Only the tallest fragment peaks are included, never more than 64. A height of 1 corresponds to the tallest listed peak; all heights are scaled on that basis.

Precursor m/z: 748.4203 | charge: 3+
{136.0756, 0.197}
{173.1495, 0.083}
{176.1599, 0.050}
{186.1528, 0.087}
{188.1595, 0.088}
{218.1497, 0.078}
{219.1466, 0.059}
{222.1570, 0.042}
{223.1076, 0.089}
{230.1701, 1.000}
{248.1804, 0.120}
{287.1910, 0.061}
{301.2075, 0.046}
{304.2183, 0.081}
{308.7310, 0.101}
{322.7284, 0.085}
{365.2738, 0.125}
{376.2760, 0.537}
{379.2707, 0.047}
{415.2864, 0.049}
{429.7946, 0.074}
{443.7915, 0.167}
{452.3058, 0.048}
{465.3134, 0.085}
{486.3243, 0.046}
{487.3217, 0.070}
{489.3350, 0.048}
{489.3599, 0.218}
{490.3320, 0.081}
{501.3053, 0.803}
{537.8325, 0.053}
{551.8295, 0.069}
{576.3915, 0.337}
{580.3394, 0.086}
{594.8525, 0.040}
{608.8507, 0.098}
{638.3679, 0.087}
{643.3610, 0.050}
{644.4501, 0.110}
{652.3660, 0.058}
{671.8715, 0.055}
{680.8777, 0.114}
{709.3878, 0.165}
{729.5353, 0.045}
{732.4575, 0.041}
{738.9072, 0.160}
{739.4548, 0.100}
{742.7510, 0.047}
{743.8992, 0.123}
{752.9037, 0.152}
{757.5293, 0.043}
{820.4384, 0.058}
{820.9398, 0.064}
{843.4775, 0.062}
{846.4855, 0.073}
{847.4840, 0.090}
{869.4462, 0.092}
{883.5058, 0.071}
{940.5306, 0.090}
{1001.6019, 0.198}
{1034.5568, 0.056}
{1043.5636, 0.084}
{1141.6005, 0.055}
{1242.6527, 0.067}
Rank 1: (tmt)-GK(tmt)IEDTGGSGGSYSIK(tmt)
Confidence: 99%
Modified residues: a TMT 6/10/11-plex tag on the N-terminus, a TMT 6/10/11-plex tag on K2 and a TMT 6/10/11-plex tag on K16 | Chemical formula: C89[13C]12H166N21[15N]3O32 | Error: -1.0 ppm | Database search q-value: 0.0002 | Protein's organism: Rattus norvegicus | Neutral mass: 2242.239 Da
Annotation: 136.08 Imm-Y, 230.17 whole tag, 287.19 b1, 322.73 b2 2+, 376.28 y1, 379.27 b3 2+, 443.79 b4 2+, 489.36 y2, 501.31 b5 2+, 551.83 b6 2+, 576.39 y3, 580.34 b7 2+, 608.85 b8 2+, 643.36 b9-H2O 2+, 644.45 b2, 652.37 b9 2+, 671.87 b10-H2O 2+, 680.88 b10 2+, 709.39 b11 2+, 729.54 a3, 739.45 y4, 742.75 p-NH3 3+, 743.90 b12-H2O 2+, 752.90 b12 2+, 757.53 b3, 869.45 b14-NH3 2+, 883.51 y6, 940.53 y7, 1001.60 b5, 1141.60 y10, 1242.65 y11

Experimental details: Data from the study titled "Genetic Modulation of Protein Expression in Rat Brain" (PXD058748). The biological material was derived from Rattus norvegicus. Experimental condition: material: whole brain. Proteins were cut into peptides with trypsin. For these measurements the instrument was Orbitrap Fusion and fragmentation was done by HCD.